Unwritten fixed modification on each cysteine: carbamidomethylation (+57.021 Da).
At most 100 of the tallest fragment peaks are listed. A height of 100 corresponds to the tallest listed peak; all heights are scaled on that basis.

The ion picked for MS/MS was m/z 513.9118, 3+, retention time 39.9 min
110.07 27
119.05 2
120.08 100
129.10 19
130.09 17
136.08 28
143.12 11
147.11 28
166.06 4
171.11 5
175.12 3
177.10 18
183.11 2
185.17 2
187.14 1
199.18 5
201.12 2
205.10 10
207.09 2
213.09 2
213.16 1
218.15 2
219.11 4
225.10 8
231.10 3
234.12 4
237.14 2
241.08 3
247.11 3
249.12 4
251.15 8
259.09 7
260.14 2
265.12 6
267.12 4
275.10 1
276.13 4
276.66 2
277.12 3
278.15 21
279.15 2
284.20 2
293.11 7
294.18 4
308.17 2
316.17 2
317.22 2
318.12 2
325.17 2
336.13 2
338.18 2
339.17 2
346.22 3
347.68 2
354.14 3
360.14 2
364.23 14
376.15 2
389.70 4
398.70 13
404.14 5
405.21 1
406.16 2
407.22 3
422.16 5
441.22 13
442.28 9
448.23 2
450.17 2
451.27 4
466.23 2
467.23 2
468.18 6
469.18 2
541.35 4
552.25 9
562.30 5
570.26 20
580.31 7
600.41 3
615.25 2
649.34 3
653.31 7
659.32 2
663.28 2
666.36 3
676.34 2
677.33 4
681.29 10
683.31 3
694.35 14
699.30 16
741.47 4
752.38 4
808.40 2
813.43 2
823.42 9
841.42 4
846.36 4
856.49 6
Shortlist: {"LIHSENFEEYMK": 0.98}
Theoretical neutral mass: 1538.7075 Da; Mass error: +3.9 ppm; Precursor neutral mass: 1538.714 Da
Ion assignments: 120.08 [F immonium]; 136.08 [Y immonium]; 147.11 [y(1)]; 110.07 [H immonium]; 278.15 [y(2)]; 570.26 [y(4)]; 129.10 [y(1)-H2O]; 130.09 [y(1)-NH3]; 699.30 [y(5)]; 694.35 [b(6)]; 364.23 [b(3)]; 441.22 [y(3)]; 681.29 [y(5)-H2O]; 552.25 [y(4)-H2O]; 823.42 [b(7)-H2O]; 225.10 [HS internal]; 251.15 [IH internal]; 259.09 [EE internal]; 580.31 [b(5)]; 293.11 [EY internal]; 265.12 [EY-CO internal]; 468.18 [HSEN internal]; 422.16 [EEY internal]; 562.30 [b(5)-H2O]; 199.18 [a(2)]; 404.14 [EEY-H2O internal]; 677.33 [b(6)-NH3]; 841.42 [b(7)]; 451.27 [b(4)]; 846.36 [y(6)]; 277.12 [y(4)-NH3^2]; 231.10 [EE-CO internal]; 354.14 [HSE internal]; 346.22 [b(3)-H2O]; 666.36 [a(6)]; 241.08 [EE-H2O internal]; 406.16 [FEE internal]; 260.14 [y(2)-H2O]; 676.34 [b(6)-H2O]; 207.09 [HS-H2O internal]; 813.43 [a(7)]; 338.18 [IHS internal]; 336.13 [HSE-H2O internal]; 339.17 [b(6)-NH3^2]; 347.68 [b(6)^2]; 467.23 [IHSE internal]; 275.10 [EY-H2O internal]
Looks chimeric with: AVDSLVPIGR (2+, m/z 513.80): 171.11 [b(2)]; 175.12 [y(1)]; 442.28 [y(4)]; 541.35 [y(5)]; 741.47 [y(7)]; 856.49 [y(8)]

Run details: The runs appear to be proteomic (1 µg total) injections of what may be sand samples, possibly extracted with acetic acid. They fall into two groups (e1 and e2) with three runs each. Proteins were cut into peptides with trypsin. Fragmentation type: HCD.